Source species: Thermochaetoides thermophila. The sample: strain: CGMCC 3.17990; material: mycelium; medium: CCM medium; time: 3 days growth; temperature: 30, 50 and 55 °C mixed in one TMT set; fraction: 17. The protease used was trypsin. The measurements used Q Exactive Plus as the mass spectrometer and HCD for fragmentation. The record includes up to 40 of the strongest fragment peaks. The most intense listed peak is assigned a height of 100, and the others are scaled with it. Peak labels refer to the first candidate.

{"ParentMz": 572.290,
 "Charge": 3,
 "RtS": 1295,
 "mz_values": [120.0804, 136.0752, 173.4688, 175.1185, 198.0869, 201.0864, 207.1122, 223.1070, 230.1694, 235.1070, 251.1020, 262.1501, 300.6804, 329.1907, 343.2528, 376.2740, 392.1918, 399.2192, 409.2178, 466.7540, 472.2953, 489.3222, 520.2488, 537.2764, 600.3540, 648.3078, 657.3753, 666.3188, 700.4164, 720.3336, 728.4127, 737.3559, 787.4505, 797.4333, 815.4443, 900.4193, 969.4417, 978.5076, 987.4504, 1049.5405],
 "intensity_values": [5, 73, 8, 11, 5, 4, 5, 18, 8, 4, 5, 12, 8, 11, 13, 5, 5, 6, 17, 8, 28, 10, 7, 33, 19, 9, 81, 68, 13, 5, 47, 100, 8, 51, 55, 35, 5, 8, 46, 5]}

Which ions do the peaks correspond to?
175.12 y1, 262.15 y2, 409.22 y3, 537.28 y4, 666.32 y5, 737.36 y6, 900.42 y7, 987.45 y8, 343.25 b1, 472.30 b2, 600.35 b3, 657.38 b4, 728.41 b5, 815.44 b6, 978.51 b7, 1049.54 b8, 392.19 y3-17, 520.25 y4-17, 648.31 y5-18, 720.33 y6-17, 969.44 y8-18, 797.43 b6-18, 700.42 a5, 787.45 a6, 201.09 int(AE), 207.11 int(YA-28), 223.11 int(SY-28), 235.11 int(YA), 251.10 int(SY), 120.08 imm F, 136.08 imm Y, 230.17 intact tag

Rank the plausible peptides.
[+229.1629]-LQ[+0.9840]QGASYAEQFSR (confidence 0.98)